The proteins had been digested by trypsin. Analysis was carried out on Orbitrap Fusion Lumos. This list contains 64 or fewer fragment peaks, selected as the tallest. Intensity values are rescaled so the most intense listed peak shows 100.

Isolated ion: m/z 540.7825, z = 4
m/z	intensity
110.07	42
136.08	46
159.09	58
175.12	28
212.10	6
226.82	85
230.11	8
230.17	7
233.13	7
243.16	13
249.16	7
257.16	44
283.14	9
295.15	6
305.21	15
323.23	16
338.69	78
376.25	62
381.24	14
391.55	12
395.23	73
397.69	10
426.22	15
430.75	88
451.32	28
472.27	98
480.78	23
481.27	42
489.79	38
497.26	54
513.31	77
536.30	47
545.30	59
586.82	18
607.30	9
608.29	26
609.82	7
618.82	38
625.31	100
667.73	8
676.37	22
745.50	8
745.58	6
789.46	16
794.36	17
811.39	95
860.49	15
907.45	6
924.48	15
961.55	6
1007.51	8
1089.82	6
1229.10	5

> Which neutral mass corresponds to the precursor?
2159.101 Da, obtained as 4 × (m/z − 1.00728).

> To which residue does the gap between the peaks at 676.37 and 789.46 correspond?
The two peaks differ by 113.09; this matches leucine or isoleucine (L/I), residue mass 113.08.

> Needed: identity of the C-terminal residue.
Arginine (R).

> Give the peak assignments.
y1 175.12, y3 426.22, y4 497.26, y5 625.31, y6 811.39, y7 924.48, b1 376.25, b2 513.31, b2²⁺ 257.16, b3 676.37, b3²⁺ 338.69, b4 789.46, b4²⁺ 395.23, b5 860.49, b5²⁺ 430.75, b6 961.55, b6²⁺ 481.27, b7²⁺ 545.30, b8²⁺ 618.82, y2-NH3 295.15, y5-NH3 608.29, y6-NH3 794.36, y6-NH3²⁺ 397.69, y7-NH3 907.45, y8-CH4SO 1007.51, b6-H2O²⁺ 472.27, b7-H2O²⁺ 536.30, b8-H2O²⁺ 609.82, TQ-H2O internal 212.10, TQ internal 230.11, imm(H) 110.07, imm(Y) 136.08, imm(W) 159.09, tag ion 305.21

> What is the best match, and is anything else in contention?
[+304.2071]-AHYLATQM[+15.9949]IWQANHR
Confidence: near certain
Also possible: nothing close

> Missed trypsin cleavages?
Missed cleavages: none.

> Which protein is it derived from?
Pyruvate dehydrogenase E1 component (ace, Q6MQR6), residues 21 to 35.